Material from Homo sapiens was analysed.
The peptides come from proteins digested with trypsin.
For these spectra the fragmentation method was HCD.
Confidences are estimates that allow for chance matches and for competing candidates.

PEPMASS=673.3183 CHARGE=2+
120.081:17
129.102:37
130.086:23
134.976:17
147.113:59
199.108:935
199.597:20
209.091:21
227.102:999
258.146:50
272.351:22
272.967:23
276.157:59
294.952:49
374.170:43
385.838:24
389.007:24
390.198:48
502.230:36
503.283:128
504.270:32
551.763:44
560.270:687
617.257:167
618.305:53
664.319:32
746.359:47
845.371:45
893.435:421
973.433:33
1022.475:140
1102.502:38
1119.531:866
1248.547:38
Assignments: y(1) +K at 147.113; y(2) +E at 276.157; y(3) +N at 390.198; y(4) +L at 503.283; y(5) +D at 618.305; y(6) +Q at 746.359; y(7) +F at 893.435; y(8) +E at 1022.475; y(9) +P at 1119.531; y(9)++ at 560.270; b(2) +PE at 227.102; y(1)-H2O at 129.102; y(1)-NH3 at 130.086; y(2)-H2O at 258.146; y(9)-NH3 at 1102.502; y(9)-NH3++ at 551.763; b(2)-H2O at 209.091; a(2) at 199.108; precursor-H2O++ at 664.319; int PEF at 374.170; int PEFQ at 502.230; int PEFQD at 617.257; F immonium at 120.081
Potential peptides:
1. PEPEFQDLNEK - 99%
Modifications: none | Chemical formula: C59H88N14O22 | Theoretical neutral mass: 1344.6198 Da | Cleavages seen: 9 of 10 | From protein: Programmed cell death protein 10 (PDCD10, Q9BUL8) | Organism: Homo sapiens | Precursor neutral mass: 1344.622 Da